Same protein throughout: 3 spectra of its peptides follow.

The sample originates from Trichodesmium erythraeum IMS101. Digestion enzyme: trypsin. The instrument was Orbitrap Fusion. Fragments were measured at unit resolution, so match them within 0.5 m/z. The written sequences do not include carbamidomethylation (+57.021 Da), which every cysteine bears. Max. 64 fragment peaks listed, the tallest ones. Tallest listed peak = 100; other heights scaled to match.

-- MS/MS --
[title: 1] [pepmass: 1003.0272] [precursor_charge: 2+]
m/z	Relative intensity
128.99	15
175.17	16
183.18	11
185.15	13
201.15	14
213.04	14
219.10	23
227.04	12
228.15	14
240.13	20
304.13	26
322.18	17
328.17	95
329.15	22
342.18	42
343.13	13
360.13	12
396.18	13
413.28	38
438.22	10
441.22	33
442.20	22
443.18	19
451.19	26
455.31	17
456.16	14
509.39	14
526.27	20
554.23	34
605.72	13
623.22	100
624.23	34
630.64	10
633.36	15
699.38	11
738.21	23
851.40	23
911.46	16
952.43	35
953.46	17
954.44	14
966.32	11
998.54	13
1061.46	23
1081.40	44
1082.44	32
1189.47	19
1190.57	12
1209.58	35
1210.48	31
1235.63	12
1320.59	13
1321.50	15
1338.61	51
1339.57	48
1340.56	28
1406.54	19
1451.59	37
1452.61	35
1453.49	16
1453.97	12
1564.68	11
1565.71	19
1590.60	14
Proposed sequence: LVDLLIEKETIDGDEFR
Match confidence: 99%
Also possible: none close
Explained peaks:
mz,ion
175.17,y1
322.18,y2
451.19,y3
623.22,y5
738.21,y6
851.40,y7
952.43,y8
1081.40,y9
1209.58,y10
605.72,y10^2
1338.61,y11
1451.59,y12
1564.68,y13
213.04,b2
328.17,b3
441.22,b4
554.23,b5
304.13,y2-18
1320.59,y11-18
1321.50,y11-17
185.15,a2
413.28,a4
526.27,a5
624.23,y5 M+1
953.46,y8 M+1
1082.44,y9 M+1
1210.48,y10 M+1
1339.57,y11 M+1
1452.61,y12 M+1

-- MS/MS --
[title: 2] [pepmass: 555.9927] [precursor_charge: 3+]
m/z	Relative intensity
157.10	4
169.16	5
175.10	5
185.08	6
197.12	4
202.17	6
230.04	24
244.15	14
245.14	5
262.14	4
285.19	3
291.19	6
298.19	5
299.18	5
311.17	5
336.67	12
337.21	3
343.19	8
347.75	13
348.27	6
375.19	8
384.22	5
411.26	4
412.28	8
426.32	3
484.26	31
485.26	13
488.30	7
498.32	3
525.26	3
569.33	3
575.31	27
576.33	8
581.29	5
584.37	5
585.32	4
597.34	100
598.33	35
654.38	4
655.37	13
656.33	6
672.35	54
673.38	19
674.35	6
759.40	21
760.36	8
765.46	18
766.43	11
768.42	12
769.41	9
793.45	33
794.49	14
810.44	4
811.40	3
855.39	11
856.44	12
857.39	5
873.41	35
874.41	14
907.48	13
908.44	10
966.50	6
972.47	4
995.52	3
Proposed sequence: LRVDLPVNSPSLISR
Match confidence: 99%
Also possible: none close
Explained peaks:
mz,ion
175.10,y1
262.14,y2
375.19,y3
488.30,y4
575.31,y5
672.35,y6
336.67,y6^2
759.40,y7
873.41,y8
972.47,y9
185.08,b3^2
484.26,b4
597.34,b5
299.18,b5^2
347.75,b6^2
793.45,b7
907.48,b8
157.10,y1-18
244.15,y2-18
654.38,y6-18
655.37,y6-17
855.39,y8-18
856.44,y8-17
569.33,a5
768.42,y14-17^2 or y14-18^2
485.26,b4 M+1
576.33,y5 M+1
598.33,b5 M+1
656.33,y6-17 M+1
673.38,y6 M+1
760.36,y7 M+1
794.49,b7 M+1
857.39,y8-17 M+1
874.41,y8 M+1

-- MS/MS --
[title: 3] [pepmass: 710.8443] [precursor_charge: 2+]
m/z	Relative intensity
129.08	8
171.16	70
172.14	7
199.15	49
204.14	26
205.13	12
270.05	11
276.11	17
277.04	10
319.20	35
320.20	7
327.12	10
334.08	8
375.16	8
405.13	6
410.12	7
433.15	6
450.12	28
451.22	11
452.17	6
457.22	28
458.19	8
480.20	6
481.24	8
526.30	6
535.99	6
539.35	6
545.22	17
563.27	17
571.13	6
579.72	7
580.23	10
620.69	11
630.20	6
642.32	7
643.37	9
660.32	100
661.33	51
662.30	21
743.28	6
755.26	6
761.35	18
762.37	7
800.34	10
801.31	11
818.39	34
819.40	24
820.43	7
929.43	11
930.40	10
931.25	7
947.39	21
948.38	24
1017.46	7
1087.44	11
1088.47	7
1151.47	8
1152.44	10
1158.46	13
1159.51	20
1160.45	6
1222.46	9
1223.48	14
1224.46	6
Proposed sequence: VVAGM[+15.9949]EGTPLMDGK
Match confidence: 99%
Also possible: none close
Explained peaks:
mz,ion
204.14,y2
319.20,y3
450.12,y4
563.27,y5
818.39,y8
947.39,y9
1151.47,y11
1222.46,y12
199.15,b2
270.05,b3
327.12,b4
129.08,y1-18
433.15,y4-17
545.22,y5-18
643.37,y6-17
800.34,y8-18
801.31,y8-17
929.43,y9-18
457.22,b5-17
171.16,a2
660.32,y6 or b7
761.35,y7 or b8
451.22,y4 M+1
458.19,b5-17 M+1

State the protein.
ATP-dependent zinc metalloprotease FtsH (ftsH, Q10W04).

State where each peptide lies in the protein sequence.
LRVDLPVNSPSLISR (85-99), VVAGMEGTPLMDGK (413-426), LVDLLIEKETIDGDEFR (593-609).

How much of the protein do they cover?
Sequence coverage is 7% (46 of 628 residues).